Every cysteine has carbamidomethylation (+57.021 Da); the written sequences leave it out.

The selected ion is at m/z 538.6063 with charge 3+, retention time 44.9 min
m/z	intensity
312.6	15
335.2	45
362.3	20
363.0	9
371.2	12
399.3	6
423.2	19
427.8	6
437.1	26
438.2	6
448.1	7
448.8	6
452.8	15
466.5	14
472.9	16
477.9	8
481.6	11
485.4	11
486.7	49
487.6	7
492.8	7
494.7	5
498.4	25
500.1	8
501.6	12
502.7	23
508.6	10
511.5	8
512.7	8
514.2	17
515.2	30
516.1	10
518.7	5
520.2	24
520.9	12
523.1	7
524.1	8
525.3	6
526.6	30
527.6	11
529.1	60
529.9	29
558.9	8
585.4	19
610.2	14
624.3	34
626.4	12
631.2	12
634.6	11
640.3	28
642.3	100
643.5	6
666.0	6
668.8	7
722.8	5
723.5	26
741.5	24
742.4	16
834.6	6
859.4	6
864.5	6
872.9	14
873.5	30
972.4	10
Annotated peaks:
ion	m/z
y3	335.2
y4	498.4
y5	585.4
y6	642.3
y7	741.5
y7 2+	371.2
y11 2+	626.4
b7	873.5
b8	972.4
b8 2+	486.7
b9 2+	515.2
b10 2+	558.9
b11 2+	640.3
b12 2+	668.8
b8-H2O 2+	477.9
y8 2+ or b7 2+	437.1
y6 isotope	643.5
Ranked matches:
1) IDK(+6.02)TDYMVGSYGPR(+6.02), probability 99%
Chemical formula: C58[13C]12H108N18O23S; Bonds covered: 7 of 13; Taxon: Mus musculus; Observed mass: 1612.797 Da; Order not fixed by the main ion series: I1-K3, T4-M7, P13-R14

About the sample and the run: Taxon: Mus musculus. Sample conditions: strain: TtT/GF; material: cultured cells; silac mix: vehicle (light) and TGFβ (heavy); fraction: fraction 13. Protease for the digest: trypsin. Recorded on LTQ Orbitrap. The fragment scans are low resolution (about ±0.5 m/z).